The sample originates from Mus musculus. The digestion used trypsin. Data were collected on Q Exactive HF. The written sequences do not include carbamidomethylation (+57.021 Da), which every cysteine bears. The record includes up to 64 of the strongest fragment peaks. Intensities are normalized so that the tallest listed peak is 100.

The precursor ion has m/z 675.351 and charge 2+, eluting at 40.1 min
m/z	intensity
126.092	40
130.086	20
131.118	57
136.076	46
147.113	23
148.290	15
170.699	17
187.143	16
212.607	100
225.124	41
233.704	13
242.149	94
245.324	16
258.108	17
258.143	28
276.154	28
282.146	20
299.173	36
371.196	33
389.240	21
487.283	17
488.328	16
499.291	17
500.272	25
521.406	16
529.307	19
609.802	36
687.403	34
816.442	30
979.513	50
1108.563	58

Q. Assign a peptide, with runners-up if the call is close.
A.
1. IQEYEK(ac)QLEK | 99%

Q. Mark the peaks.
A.
m/z 126.092: K(ac)-NH3 immonium
m/z 130.086: y1-NH3
m/z 136.076: Y immonium
m/z 147.113: y1
m/z 225.124: b2-NH3
m/z 242.149: b2
m/z 258.108: internal QE
m/z 258.143: y2-H2O
m/z 276.154: y2
m/z 299.173: internal K(ac)Q
m/z 371.196: b3
m/z 389.240: y3
m/z 499.291: y4-H2O
m/z 500.272: y4-NH3
m/z 609.802: y9-H2O²⁺
m/z 687.403: y5
m/z 816.442: y6
m/z 979.513: y7
m/z 1108.563: y8